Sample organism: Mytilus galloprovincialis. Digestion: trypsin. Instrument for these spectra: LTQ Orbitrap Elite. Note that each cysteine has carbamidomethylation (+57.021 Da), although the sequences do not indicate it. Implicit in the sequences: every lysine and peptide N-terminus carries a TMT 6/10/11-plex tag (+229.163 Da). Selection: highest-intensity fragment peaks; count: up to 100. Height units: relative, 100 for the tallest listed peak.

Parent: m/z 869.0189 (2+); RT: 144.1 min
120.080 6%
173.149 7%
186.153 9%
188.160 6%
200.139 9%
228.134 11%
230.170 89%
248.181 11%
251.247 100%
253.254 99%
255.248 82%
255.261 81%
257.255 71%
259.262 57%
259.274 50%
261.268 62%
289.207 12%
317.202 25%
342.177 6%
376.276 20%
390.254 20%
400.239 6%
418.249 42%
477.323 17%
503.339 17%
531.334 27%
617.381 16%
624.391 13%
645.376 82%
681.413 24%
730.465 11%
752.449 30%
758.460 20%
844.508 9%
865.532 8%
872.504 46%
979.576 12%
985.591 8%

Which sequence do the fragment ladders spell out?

The neutral mass calculated from the precursor m/z 869.0189 and charge 2+ is 1736.023 Da.

y ions in order from the C-terminus, measured from water plus a proton (19.018):
y1 376.276: +357.258 = K(+229.16)
y2 477.323: +101.047 = T
y3 624.391: +147.068 = F
y4 681.413: +57.022 = G
y5 752.449: +71.036 = A
y6 865.532: +113.083 = L/I
y7 979.576: +114.044 = N
Step from the final y ion to the whole peptide (MH+): 757.45 = a gap, left open

Beginning at a proton (1.007), read the b ions from the N-terminus:
b1 317.202: +316.195 = S with the terminal +229.16
b2 418.249: +101.047 = T
b3 531.334: +113.085 = L/I
b4 645.376: +114.042 = N
b5 758.460: +113.084 = L/I
b6 872.504: +114.044 = N
b7 985.591: +113.087 = L/I

matched_peptide = STLNINIAGFTK; calculated_mass = 1736.024 Da. Note that the steps do not separate L from I.

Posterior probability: 0.99
Fragment annotation: whole tag 230.170, b4 645.376, b6 872.504, b2 418.249, y5 752.449, b3 531.334, b1 317.202, y4 681.413, y1 376.276, a2 390.254, b5 758.460, y2 477.323, a3 503.339, a4 617.381, y3 624.391, a1 289.207, y7 979.576, a5 730.465, a6 844.508, y6 865.532, b7 985.591, imm F 120.080, b2-H2O 400.239, int. NIN 342.177